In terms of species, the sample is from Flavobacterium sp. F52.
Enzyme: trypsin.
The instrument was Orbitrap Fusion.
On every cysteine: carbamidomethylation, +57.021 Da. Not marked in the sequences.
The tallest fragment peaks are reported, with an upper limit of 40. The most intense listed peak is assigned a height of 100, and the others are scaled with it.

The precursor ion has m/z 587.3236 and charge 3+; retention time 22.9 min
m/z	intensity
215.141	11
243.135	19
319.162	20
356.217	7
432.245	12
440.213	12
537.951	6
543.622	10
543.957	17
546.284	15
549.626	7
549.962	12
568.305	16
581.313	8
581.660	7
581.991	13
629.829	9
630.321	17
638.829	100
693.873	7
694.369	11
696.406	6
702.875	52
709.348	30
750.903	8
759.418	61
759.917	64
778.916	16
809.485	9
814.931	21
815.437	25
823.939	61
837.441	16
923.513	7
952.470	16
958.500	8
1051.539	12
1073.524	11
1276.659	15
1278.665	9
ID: IEIKPQVDKYNIN[Deamidated]GK
Probability: 98%
Mods: deamidation on N13
Elemental formula: C79H130N20O25
Theoretical neutral mass: 1758.9516 Da
Share of listed intensity explained: 88%
Bond coverage: 12 of 14
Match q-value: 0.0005
Observed mass: 1758.949 Da
Peak labels:
215.141	11	a2
243.135	19	b2
319.162	20	y3
356.217	7	b3
432.245	12	y4
440.213	12	internal PQVD
537.951	6	none
543.622	10	none
543.957	17	none
546.284	15	y5
549.626	7	y14^3
549.962	12	y14^3 iso1
568.305	16	internal PQVDK
581.313	8	prec-18^3
581.660	7	none
581.991	13	none
629.829	9	y11-18^2
630.321	17	y11-17^2
638.829	100	y11^2
693.873	7	y12-18^2
694.369	11	y12-17^2
696.406	6	none
702.875	52	y12^2
709.348	30	y6
750.903	8	y13-17^2
759.418	61	y13^2
759.917	64	y13^2 iso1
778.916	16	b13^2
809.485	9	none
814.931	21	y14-18^2
815.437	25	y14-18^2 iso1
823.939	61	y14^2
837.441	16	y7
923.513	7	b8
952.470	16	y8
958.500	8	none
1051.539	12	y9
1073.524	11	none
1276.659	15	y11
1278.665	9	none